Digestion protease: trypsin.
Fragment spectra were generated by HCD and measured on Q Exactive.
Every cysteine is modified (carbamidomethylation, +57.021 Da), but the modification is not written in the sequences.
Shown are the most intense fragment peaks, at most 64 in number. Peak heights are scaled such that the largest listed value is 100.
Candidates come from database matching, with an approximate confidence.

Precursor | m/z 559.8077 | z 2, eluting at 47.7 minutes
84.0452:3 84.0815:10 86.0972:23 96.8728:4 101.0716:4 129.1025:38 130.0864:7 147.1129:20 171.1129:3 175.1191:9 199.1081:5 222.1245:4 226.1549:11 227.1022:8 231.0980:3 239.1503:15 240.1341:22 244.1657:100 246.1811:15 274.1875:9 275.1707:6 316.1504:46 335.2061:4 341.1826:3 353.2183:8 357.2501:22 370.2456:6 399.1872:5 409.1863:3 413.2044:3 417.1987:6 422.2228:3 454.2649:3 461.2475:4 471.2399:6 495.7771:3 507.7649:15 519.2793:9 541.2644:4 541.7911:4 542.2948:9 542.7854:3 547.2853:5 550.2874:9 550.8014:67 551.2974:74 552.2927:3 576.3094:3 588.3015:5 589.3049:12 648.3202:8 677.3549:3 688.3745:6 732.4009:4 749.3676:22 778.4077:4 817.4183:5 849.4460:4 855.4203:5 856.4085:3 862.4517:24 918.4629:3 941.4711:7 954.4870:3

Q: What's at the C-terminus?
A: K, that is, lysine.

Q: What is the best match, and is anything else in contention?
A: QKLTEGSEVK
Probability correct: 0.99

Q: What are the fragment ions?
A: 84.0452: E-H2O immonium | 84.0815: K-NH3 immonium | 86.0972: L/I immonium | 101.0716: a1 | 129.1025: y1-H2O | 130.0864: y1-NH3 | 147.1129: y1 | 231.0980: int. TE | 239.1503: b2-H2O | 240.1341: b2-NH3 | 246.1811: y2 | 316.1504: y6-NH3^2 | 353.2183: b3-NH3 | 370.2456: b3 | 454.2649: b4-NH3 | 495.7771: y9^2 | 519.2793: y5 | 550.8014: precursor-H2O^2 | 551.2974: precursor-NH3^2 | 648.3202: y6 | 749.3676: y7 | 855.4203: b8-H2O | 856.4085: b8-NH3 | 862.4517: y8 | 954.4870: b9-H2O

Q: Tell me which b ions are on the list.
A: b3.